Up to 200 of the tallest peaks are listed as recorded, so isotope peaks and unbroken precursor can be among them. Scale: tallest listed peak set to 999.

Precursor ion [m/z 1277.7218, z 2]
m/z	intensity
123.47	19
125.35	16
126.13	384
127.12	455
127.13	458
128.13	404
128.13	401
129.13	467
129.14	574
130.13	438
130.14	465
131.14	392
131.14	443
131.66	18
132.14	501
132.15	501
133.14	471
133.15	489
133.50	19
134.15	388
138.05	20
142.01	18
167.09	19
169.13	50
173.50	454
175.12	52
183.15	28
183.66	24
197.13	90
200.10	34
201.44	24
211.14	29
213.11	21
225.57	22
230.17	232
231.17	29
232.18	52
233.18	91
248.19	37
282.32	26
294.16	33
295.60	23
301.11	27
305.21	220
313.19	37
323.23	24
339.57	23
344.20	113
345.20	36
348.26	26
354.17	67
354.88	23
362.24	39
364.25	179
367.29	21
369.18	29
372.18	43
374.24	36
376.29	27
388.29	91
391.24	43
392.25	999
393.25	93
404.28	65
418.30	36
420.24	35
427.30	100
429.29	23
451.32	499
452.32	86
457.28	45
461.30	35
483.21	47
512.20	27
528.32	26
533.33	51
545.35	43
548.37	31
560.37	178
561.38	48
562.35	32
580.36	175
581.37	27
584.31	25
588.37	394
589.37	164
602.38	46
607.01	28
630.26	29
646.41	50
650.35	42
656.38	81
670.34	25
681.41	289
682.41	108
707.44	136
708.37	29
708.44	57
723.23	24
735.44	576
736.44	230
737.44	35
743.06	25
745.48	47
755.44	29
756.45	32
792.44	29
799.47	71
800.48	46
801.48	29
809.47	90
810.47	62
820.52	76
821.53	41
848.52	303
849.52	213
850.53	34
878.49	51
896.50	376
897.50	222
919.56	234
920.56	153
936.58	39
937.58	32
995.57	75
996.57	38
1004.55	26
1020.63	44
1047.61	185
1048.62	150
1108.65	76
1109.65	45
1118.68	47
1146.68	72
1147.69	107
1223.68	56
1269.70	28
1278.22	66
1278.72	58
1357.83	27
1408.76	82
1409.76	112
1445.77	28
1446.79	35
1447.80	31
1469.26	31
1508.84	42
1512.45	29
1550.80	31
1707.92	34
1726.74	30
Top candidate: (tmtpro)-SPVFIAQVGQDLVSQTEK(tmtpro)
Assignment confidence: 0.99
Alternative assignments: nothing close
Mods: a TMTpro tag on the N-terminus and a TMTpro tag on K18
Monoisotopic mass: 2553.4299 Da
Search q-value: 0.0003
Species: Rattus norvegicus
Measured neutral mass: 2553.429 Da
Order taken from the database: P2-V3, G9-Q10
What each peak is:
y1: 451.32
y2: 580.36
y3: 681.41
y4: 809.47
y5: 896.50
y6: 995.57
y7: 1108.65
y8: 1223.68
y10: 1408.76
b1: 392.25
b3: 588.37
b4: 735.44
b5: 848.52
b6: 919.56
b7: 1047.61
b8: 1146.68
b11: 1446.79
y2-H2O: 562.35
y4-NH3: 792.44
y5-H2O: 878.49
a1: 364.25
a2: 461.30
a3: 560.37
a4: 707.44
a5: 820.52
int. PV-CO: 169.13
int. PV: 197.13
int. AQ: 200.10
int. GQD: 301.11
int. IAQ: 313.19
int. PVF: 344.20
int. PVFI: 457.28
int. PVFIA: 528.32
int. PVFIAQ: 656.38
cleaved tag: 305.21
tag reporter: 126.13
tag reporter: 127.12
tag reporter: 127.13
tag reporter: 128.13
tag reporter: 128.13
tag reporter: 129.13
tag reporter: 129.14
tag reporter: 130.13
tag reporter: 130.14
tag reporter: 131.14
tag reporter: 131.14
tag reporter: 132.14
tag reporter: 132.15
tag reporter: 133.14
tag reporter: 133.15
tag reporter: 134.15
int. PVF isotope: 345.20
b1 isotope: 393.25
y1 isotope: 452.32
a3 isotope: 561.38
y2 isotope: 581.37
b3 isotope: 589.37
y3 isotope: 682.41
a4 isotope: 708.44
b4 isotope: 736.44
b4 2nd isotope: 737.44
y4 isotope: 810.47
a5 isotope: 821.53
b5 isotope: 849.52
b5 2nd isotope: 850.53
y5 isotope: 897.50
b6 isotope: 920.56
y6 isotope: 996.57
b7 isotope: 1048.62
y7 isotope: 1109.65
y10 isotope: 1409.76
b11 isotope: 1447.80

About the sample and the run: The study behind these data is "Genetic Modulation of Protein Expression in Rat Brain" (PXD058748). The sample was obtained from Rattus norvegicus. Sample conditions: material: whole brain. Peptides were produced with trypsin as the protease. Fragmentation by HCD; spectra measured on Orbitrap Fusion.